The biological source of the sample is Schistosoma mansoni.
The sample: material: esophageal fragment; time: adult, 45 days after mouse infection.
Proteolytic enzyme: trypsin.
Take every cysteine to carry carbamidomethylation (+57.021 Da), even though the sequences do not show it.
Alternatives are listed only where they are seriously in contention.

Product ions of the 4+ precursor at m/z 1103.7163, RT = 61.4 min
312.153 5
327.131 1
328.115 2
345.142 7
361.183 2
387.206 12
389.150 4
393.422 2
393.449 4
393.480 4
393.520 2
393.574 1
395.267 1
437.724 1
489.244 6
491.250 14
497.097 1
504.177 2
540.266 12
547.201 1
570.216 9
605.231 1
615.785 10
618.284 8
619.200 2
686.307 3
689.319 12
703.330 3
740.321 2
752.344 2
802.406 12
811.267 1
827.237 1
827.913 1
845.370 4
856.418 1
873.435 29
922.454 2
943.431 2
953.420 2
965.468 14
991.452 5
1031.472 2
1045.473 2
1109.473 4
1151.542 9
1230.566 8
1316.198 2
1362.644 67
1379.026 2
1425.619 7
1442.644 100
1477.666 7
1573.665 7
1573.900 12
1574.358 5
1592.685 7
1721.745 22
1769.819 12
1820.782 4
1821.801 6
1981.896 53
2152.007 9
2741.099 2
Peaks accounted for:
| m/z | ion |
|---|---|
| 312.153 | int PDV |
| 327.131 | b3-H2O |
| 328.115 | b3-NH3 |
| 345.142 | b3 |
| 491.250 | y3 |
| 540.266 | int PDVLD |
| 547.201 | b5 |
| 570.216 | int PDANGD |
| 615.785 | y11 2+ |
| 686.307 | y5-NH3 |
| 703.330 | y5 |
| 856.418 | y7-NH3 |
| 873.435 | y7 |
| 991.452 | y18 2+ |
| 1045.473 | y9 |
| 1230.566 | y11 |
| 1769.819 | y16 |
| 1981.896 | y18 |
| 2152.007 | y20 |
Rank 1: TQDSDM[Oxidation]DGLLNHVDEDDDNDGIPDVLDPDANGDGIPDCRR, probability 90%
Share of listed intensity explained: 33%
Bond coverage: 10 of 39
Residues whose order the peaks leave open: T1-D3, S4-D5, M6-D20, G21-I22, P23-D24, V25-D29, A30-N31, G32-D33, G34-I35, P36-D37, C38-R40
Likely interfering peptide: ILCVEDDPNWYLAEQEGR [z=2] - y3 361.183, b3 387.206, y4 489.244, y5 618.284, y6 689.319, y7 802.406, b7 845.370, y8 965.468, y9 1151.542, y11 1362.644, y12 1477.666, y14 1721.745